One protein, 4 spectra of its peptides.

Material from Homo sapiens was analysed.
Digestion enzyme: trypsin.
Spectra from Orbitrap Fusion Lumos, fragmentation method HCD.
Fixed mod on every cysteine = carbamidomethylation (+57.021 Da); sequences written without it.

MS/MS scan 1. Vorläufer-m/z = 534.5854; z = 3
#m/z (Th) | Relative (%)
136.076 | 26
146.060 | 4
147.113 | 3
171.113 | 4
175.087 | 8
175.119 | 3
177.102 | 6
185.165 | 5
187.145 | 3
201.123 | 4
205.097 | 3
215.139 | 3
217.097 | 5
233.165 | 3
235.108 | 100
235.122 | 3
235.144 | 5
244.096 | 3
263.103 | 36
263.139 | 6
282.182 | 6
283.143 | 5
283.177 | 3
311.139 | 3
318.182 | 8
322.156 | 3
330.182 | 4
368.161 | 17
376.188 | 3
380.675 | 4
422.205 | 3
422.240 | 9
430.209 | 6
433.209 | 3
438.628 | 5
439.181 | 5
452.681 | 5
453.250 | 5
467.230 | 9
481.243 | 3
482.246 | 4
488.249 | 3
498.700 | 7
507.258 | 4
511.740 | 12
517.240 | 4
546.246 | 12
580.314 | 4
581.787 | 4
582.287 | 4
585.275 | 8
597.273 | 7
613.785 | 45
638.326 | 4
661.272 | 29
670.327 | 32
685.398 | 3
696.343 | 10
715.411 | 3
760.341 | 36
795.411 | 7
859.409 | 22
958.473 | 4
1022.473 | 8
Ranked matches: {"DFLGFYVVDSHRM(ox)": "99%"}
Interpreted peaks: 136.076 immonium Y | 171.113 internal-LG | 177.102 internal-GF-CO | 205.097 internal-GF | 235.108 a2+ | 235.144 internal-YV-CO | 263.103 b2+ | 263.139 internal-YV | 283.143 internal-FY-CO | 311.139 internal-FY | 318.182 internal-FLG | 322.156 y2+ | 368.161 internal-GFY | 376.188 b3+ | 380.675 y6++ | 430.209 y7++ | 433.209 b4+ | 467.230 internal-GFYV | 481.243 internal-LGFY | 482.246 y4-CH4SO+ | 511.740 y8++ | 546.246 y4+ | 581.787 y10-CH4SO++ | 582.287 y10-CH4SO++ isotope | 585.275 y9++ | 597.273 y5-CH4SO+ | 613.785 y10++ | 638.326 y11-CH4SO++ | 661.272 y5+ | 670.327 y11++ | 696.343 y6-CH4SO+ | 760.341 y6+ | 795.411 y7-CH4SO+ | 859.409 y7+ | 958.473 y8-CH4SO+ | 1022.473 y8+

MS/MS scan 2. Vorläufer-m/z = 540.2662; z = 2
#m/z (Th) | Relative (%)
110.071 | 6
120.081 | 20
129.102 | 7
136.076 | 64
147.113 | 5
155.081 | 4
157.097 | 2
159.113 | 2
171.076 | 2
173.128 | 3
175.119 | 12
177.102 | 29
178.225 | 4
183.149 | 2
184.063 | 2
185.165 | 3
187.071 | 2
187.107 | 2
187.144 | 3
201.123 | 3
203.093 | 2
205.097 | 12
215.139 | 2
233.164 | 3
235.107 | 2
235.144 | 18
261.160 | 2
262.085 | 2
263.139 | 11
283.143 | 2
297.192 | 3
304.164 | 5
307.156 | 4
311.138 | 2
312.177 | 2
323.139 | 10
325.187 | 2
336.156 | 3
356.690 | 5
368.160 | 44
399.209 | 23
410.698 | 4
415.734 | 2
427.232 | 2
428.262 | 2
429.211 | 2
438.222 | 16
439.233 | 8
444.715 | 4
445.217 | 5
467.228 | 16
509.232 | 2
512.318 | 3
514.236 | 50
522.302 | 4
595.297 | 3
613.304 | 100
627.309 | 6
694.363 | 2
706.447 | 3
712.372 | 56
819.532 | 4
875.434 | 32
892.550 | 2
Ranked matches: {"GFYVVDSHR": "99%"}
Interpreted peaks: 110.071 immonium H | 120.081 immonium F | 136.076 immonium Y | 175.119 y1+ | 177.102 a2+ | 205.097 b2+ | 235.144 internal-YV-CO | 263.139 internal-YV | 283.143 internal-FY-CO | 307.156 y5++ | 311.138 internal-FY | 312.177 y2+ | 356.690 y6++ | 368.160 b3+ | 399.209 y3+ | 429.211 y7-H2O++ | 438.222 y7++ | 439.233 a4+ | 467.228 b4+ | 514.236 y4+ | 595.297 y5-H2O+ | 613.304 y5+ | 694.363 y6-H2O+ | 712.372 y6+ | 875.434 y7+

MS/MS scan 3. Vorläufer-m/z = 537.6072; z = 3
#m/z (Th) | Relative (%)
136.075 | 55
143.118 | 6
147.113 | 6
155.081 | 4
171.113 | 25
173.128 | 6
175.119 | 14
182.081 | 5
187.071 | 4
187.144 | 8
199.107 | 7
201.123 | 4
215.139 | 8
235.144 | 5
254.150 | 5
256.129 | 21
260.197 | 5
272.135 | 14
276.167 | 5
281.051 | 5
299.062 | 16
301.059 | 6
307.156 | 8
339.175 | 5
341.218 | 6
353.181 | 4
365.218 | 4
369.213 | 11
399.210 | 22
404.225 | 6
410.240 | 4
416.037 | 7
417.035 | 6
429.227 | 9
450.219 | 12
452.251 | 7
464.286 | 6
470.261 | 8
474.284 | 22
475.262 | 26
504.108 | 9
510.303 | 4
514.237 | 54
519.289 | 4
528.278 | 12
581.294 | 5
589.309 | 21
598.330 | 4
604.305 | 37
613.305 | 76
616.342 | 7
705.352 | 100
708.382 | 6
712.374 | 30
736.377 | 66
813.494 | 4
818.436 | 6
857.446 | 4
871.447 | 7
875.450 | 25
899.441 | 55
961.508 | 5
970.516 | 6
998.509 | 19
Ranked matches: {"RDFLGFYVVDSHR": "99%"}
Interpreted peaks: 136.075 immonium Y | 143.118 internal-LG-CO | 171.113 internal-LG | 175.119 y1+ | 272.135 b2+ | 307.156 y5++ | 399.210 y3+ | 450.219 b7++ | 514.237 y4+ | 589.309 b5+ | 613.305 y5+ | 708.382 a6+ | 712.374 y6+ | 736.377 b6+ | 871.447 a7+ | 899.441 b7+ | 970.516 a8+ | 998.509 b8+

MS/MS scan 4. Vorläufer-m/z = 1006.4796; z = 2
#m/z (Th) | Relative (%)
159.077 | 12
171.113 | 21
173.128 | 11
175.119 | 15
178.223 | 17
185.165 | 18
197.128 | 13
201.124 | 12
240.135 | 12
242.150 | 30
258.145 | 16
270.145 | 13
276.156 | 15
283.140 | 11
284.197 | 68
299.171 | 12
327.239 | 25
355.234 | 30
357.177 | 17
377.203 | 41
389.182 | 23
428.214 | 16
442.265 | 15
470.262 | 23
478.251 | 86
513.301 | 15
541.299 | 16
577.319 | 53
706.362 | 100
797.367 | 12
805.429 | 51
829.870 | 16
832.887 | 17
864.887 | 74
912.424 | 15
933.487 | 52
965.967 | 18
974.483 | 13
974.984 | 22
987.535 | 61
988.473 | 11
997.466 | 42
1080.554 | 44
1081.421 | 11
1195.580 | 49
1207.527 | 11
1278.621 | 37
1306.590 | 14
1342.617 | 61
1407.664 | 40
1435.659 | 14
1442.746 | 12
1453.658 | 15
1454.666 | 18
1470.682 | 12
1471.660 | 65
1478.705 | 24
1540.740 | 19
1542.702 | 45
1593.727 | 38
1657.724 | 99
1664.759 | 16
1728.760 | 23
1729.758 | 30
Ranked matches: {"LGIAN(deam)AQ(deam)M(ox)DFQVEVTTEK": "99%"}
Interpreted peaks: 171.113 b2+ | 173.128 internal-VT-CO | 201.124 internal-VT | 242.150 internal-GIA | 258.145 y2-H2O+ | 276.156 y2+ | 284.197 b3+ | 327.239 a4+ | 355.234 b4+ | 357.177 internal-QVE | 377.203 y3+ | 442.265 a5+ | 470.262 b5+ | 478.251 y4+ | 513.301 a6+ | 541.299 b6+ | 577.319 y5+ | 706.362 y6+ | 805.429 y7+ | 832.887 y15-CH4SO++ | 864.887 y15++ | 912.424 y16-H2O++ | 933.487 y8+ | 974.483 parent-CH4SO++ | 974.984 parent-CH4SO++ isotope | 997.466 parent-H2O++ | 1080.554 y9+ | 1195.580 y10+ | 1207.527 b11+ | 1278.621 y11-CH4SO+ | 1306.590 b12+ | 1342.617 y11+ | 1407.664 y12-CH4SO+ | 1453.658 y12-H2O+ | 1454.666 y12-H2O+ isotope | 1471.660 y12+ | 1478.705 y13-CH4SO+ | 1542.702 y13+ | 1593.727 y14-CH4SO+ | 1657.724 y14+ | 1664.759 y15-CH4SO+ | 1728.760 y15+ | 1729.758 y15+ isotope

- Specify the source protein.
  Inter-alpha-trypsin inhibitor heavy chain H3 (ITIH3, Q06033).

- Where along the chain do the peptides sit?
  LGIANAQMDFQVEVTTEK (713-730), RDFLGFYVVDSHR (789-801), DFLGFYVVDSHRM (790-802), GFYVVDSHR (793-801).

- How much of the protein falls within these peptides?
  They cover 4% of the protein, 32 of its 890 residues.